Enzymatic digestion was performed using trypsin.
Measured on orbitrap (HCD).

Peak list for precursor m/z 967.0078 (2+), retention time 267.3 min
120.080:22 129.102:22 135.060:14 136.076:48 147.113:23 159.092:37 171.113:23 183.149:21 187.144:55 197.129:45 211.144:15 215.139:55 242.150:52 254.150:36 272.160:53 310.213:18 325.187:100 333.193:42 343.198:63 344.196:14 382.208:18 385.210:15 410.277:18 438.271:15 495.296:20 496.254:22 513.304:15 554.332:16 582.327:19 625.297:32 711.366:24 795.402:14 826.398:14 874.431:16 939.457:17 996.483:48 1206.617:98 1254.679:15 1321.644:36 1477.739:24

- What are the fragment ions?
  147.113 is y1, 333.193 is y2, 496.254 is y3, 625.297 is y4, 795.402 is y6, 939.457 is y8, 996.483 is y9, 1206.617 is y11, 1321.644 is y12, 1477.739 is y14, 242.150 is b3, 343.198 is b4, 513.304 is b6, 129.102 is y1-H2O, 325.187 is b4-H2O, 438.271 is b5-H2O, 495.296 is b6-H2O, 171.113 is internal GL, 183.149 is internal PL-CO, 187.144 is internal LT-CO, 197.129 is internal LT-H2O, 211.144 is internal PL, 215.139 is internal LT, 254.150 is internal GLT-H2O, 272.160 is internal GLT, 385.210 is internal LGVD, 136.076 is Y immonium, 159.092 is W immonium

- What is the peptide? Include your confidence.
  AGLTLGVDPLGGSGIEYWK, 99%

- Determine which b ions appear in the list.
  b3, b4 and b6.

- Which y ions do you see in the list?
  y1, y2, y3, y4, y6, y8, y9, y11, y12 and y14.